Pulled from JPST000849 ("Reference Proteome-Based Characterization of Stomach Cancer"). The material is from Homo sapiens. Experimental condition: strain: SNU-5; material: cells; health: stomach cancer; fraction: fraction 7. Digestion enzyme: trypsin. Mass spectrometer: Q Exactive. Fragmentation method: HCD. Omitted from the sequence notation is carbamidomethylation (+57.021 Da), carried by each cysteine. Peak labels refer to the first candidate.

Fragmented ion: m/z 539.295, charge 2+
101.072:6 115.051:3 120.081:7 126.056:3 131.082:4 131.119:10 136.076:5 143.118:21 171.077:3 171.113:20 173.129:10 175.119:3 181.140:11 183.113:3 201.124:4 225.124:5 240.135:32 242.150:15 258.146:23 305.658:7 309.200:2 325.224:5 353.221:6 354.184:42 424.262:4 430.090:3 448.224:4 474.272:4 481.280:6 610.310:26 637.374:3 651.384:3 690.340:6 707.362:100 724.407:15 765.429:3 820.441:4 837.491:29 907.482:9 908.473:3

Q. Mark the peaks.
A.
y1: 181.140
y5: 610.310
y5^2: 305.658
y6: 707.362
y6^2: 354.184
y7: 820.441
y8: 907.482
b2: 171.113
b3: 258.146
y6-17: 690.340
b3-18: 240.135
b4-18: 353.221
a2: 143.118
internal LS-28: 173.129
internal LS-18: 183.113
internal LS: 201.124

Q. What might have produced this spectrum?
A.
1. GLSLPPACTR[Label:13C(6)]	99%

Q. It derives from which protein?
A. Creatine kinase S-type, mitochondrial (CKMT2, P17540), residues 173 to 182; number of other genes with the same peptide: 1.

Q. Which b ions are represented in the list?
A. b2 and b3.

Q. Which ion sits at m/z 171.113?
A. m/z 171.113 is labelled b2, which refers to the first 2 residues (GL), charge 1+.